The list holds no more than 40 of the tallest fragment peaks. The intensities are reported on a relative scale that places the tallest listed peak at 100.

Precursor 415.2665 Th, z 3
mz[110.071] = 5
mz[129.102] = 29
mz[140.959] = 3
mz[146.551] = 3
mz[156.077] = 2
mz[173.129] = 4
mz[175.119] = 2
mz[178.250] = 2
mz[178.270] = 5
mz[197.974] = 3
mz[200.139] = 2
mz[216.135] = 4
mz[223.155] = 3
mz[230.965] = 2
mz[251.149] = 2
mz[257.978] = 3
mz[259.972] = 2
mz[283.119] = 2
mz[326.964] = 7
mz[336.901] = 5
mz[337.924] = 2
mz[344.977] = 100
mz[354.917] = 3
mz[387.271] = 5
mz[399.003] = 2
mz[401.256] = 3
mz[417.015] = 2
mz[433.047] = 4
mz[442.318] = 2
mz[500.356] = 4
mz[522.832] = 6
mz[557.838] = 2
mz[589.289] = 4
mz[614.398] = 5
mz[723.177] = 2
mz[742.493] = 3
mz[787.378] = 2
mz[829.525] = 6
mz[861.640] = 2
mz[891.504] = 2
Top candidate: AKSKSKNILVR (confidence 0.90)
Mods: none; Calculated monoisotopic mass: 1242.7772 Da; Precursor mass error: +0.4 ppm; Share of listed intensity explained: 13%; From protein: Large ribosomal subunit protein bL33m (MRPL33, O75394); Protein positions: 9-19; Species: Homo sapiens; Order not fixed by the main ion series: A1-K2, S3-K4, L9-V10
Annotated peaks:
m/z 175.119: y1
m/z 387.271: y3
m/z 500.356: y4
m/z 614.398: y5
m/z 742.493: y6
m/z 829.525: y7
m/z 522.832: y9²⁺
m/z 200.139: b2

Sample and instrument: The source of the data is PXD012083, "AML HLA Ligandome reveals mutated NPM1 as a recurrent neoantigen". organism=Homo sapiens. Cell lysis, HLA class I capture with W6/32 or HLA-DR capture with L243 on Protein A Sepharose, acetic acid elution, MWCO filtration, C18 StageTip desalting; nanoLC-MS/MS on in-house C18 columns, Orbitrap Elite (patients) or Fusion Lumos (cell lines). The sample: clinical group: acute myeloid leukemia; extract: HLA-bound peptides (immunoprecipitation). No protease was used to prepare these peptides. The method of fragmentation was HCD.